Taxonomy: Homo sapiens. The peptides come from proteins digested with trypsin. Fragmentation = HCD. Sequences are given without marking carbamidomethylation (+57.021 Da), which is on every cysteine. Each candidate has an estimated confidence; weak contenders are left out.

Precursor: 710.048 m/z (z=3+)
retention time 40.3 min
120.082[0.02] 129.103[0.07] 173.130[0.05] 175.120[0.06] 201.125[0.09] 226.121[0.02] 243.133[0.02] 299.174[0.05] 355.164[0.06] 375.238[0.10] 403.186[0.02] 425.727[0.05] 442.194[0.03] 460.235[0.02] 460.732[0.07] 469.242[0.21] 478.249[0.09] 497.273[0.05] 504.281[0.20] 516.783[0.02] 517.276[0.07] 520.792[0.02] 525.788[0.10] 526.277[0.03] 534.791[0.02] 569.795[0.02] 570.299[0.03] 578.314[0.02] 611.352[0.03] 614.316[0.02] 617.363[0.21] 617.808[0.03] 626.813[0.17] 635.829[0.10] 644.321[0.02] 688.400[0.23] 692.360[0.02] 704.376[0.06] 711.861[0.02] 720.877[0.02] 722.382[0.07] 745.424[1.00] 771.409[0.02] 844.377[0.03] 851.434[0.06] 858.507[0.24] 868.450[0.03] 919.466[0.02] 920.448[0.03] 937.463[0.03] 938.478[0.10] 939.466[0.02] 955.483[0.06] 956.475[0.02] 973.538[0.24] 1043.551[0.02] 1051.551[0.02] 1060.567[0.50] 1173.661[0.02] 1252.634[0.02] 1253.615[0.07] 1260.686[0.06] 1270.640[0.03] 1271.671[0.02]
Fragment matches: y1 (175.120), y3 (375.238), y4 (504.281), y5 (617.363), y6 (688.400), y7 (745.424), y8 (858.507), y9 (973.538), y10 (1060.567), y11 (1173.661), y12 (1260.686), y16 2+ (851.434), b3 (299.174), b6 (611.352), b8 (868.450), b9 (955.483), b9 2+ (478.249), b10 2+ (534.791), b11 2+ (578.314), b12 (1270.640), b12 2+ (635.829), b13 2+ (692.360), b14 2+ (720.877), y10-NH3 (1043.551), b5-NH3 (497.273), b7-NH3 (722.382), b8-H2O 2+ (425.727), b9-H2O (937.463), b9-NH3 (938.478), b9-H2O 2+ (469.242), b10-NH3 (1051.551), b10-H2O 2+ (525.788), b10-NH3 2+ (526.277), b11-NH3 2+ (569.795), b12-H2O (1252.634), b12-NH3 (1253.615), b12-H2O 2+ (626.813), b14-H2O 2+ (711.861), precursor-NH3 3+ (704.376), SL-CO internal (173.130), SL internal (201.125), PQ internal (226.121), IE internal (243.133), PQE internal (355.164), SLSD internal (403.186), SPQE internal (442.194), b11-NH3 2+ isotope (570.299)
Possible sequences: {"QGLKSPQESLSDLGAIESLR": "99%"}
Calculated monoisotopic mass: 2127.1172 Da
Share of listed intensity explained: 90%
From protein: Syndetin (VPS50, Q96JG6)
Organism: Homo sapiens